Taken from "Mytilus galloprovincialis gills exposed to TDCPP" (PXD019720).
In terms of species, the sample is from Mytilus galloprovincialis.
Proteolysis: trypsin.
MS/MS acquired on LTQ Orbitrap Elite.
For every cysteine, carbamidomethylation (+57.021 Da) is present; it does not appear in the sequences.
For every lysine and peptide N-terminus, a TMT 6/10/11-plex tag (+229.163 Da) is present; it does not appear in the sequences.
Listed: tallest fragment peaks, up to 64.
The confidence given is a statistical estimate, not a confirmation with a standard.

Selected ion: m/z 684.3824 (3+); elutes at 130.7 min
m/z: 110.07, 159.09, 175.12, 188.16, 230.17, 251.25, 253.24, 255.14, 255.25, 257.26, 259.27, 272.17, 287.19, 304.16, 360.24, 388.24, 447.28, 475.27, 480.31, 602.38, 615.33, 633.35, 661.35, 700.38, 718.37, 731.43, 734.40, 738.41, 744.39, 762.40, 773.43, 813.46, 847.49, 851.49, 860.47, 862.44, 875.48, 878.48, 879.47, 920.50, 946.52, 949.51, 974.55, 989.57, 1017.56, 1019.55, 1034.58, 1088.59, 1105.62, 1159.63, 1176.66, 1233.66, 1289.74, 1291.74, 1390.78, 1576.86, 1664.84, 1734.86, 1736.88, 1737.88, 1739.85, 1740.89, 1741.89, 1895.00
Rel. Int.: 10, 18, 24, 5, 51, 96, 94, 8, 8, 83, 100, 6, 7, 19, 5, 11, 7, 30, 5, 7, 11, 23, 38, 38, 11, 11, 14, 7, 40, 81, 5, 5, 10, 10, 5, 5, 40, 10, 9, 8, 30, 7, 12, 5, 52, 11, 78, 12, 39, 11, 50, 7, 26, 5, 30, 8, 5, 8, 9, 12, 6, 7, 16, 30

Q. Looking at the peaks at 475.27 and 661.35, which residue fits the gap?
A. Gap of 186.08 observed, consistent with residue mass 186.08 for tryptophan (W).

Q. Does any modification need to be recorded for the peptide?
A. No.

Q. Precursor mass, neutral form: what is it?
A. 2050.125 Da, i.e. (m/z − 1.00728) × 3.

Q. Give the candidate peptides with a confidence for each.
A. GTSWTLAAPFKEER - high

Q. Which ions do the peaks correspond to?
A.
159.09 → Imm-W
175.12 → y1
230.17 → whole tag
287.19 → b1
304.16 → y2
360.24 → a2
388.24 → b2
447.28 → a3
475.27 → b3
602.38 → PFK internal
633.35 → a4
661.35 → b4
731.43 → PFKE internal
734.40 → a5
744.39 → b5-H2O
762.40 → b5
773.43 → y4-NH3
847.49 → a6
860.47 → PFKEE internal
875.48 → b6
920.50 → y5-NH3
946.52 → b7
989.57 → a8
1017.56 → b8
1034.58 → y6
1088.59 → y7-NH3
1105.62 → y7
1159.63 → y8-NH3
1176.66 → y8
1289.74 → y9
1390.78 → y10
1576.86 → y11